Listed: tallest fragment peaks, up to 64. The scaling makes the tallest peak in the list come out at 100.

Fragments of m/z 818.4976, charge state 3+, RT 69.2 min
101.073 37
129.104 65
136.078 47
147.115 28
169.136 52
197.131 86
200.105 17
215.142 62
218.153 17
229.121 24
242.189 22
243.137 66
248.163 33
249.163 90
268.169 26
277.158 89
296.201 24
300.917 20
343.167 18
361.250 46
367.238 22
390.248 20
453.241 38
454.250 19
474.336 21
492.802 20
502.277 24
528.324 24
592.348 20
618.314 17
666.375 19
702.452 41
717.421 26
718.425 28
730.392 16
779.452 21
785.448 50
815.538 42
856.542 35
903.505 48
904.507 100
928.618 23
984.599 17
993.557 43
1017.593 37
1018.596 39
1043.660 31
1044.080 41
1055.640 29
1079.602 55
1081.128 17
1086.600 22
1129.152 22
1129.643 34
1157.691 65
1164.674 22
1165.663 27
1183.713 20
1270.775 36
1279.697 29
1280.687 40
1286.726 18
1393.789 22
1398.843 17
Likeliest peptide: YLLKPIQQAQLNDLLN(deam)LIITK
Match confidence: 95%
Could also be: none
Molecular formula: C114H193N27O32
Mass error: +16.5 ppm
Share of listed intensity explained: 41%
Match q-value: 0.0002
Protein match: DNA-binding response regulator (CKN69_08390, A0A7Z8CZT6)
Precursor neutral mass: 2452.471 Da
Order not fixed by the main ion series: Y1-L2, K4-Q7, N16-L17
Fragment annotation:
101.073 37 immonium Q
129.104 65 y1-H2O
136.078 47 immonium Y
147.115 28 y1
169.136 52 unassigned
197.131 86 unassigned
200.105 17 unassigned
215.142 62 unassigned
218.153 17 unassigned
229.121 24 unassigned
242.189 22 unassigned
243.137 66 unassigned
248.163 33 y2
249.163 90 a2
268.169 26 unassigned
277.158 89 b2
296.201 24 unassigned
300.917 20 unassigned
343.167 18 internal LND
361.250 46 y3
367.238 22 unassigned
390.248 20 b3
453.241 38 unassigned
454.250 19 unassigned
474.336 21 y4
492.802 20 b8^2+
502.277 24 unassigned
528.324 24 b9^2+
592.348 20 b10^2+
618.314 17 unassigned
666.375 19 unassigned
702.452 41 y6
717.421 26 unassigned
718.425 28 unassigned
730.392 16 unassigned
779.452 21 unassigned
785.448 50 unassigned
815.538 42 y7
856.542 35 b7
903.505 48 unassigned
904.507 100 unassigned
928.618 23 y8
984.599 17 b8
993.557 43 unassigned
1017.593 37 unassigned
1018.596 39 unassigned
1043.660 31 y9
1044.080 41 unassigned
1055.640 29 b9
1079.602 55 unassigned
1081.128 17 unassigned
1086.600 22 unassigned
1129.152 22 unassigned
1129.643 34 unassigned
1157.691 65 y10
1164.674 22 unassigned
1165.663 27 unassigned
1183.713 20 unassigned
1270.775 36 y11
1279.697 29 unassigned
1280.687 40 unassigned
1286.726 18 unassigned
1393.789 22 b12-NH3
1398.843 17 y12

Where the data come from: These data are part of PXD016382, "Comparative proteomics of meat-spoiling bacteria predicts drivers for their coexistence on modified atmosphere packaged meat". Sample details: material: bacterial cells; medium: meat simulation medium; time: exponential growth phase. For digestion, trypsin was used. The spectra come from Q Exactive HF-X, and fragmentation was by HCD.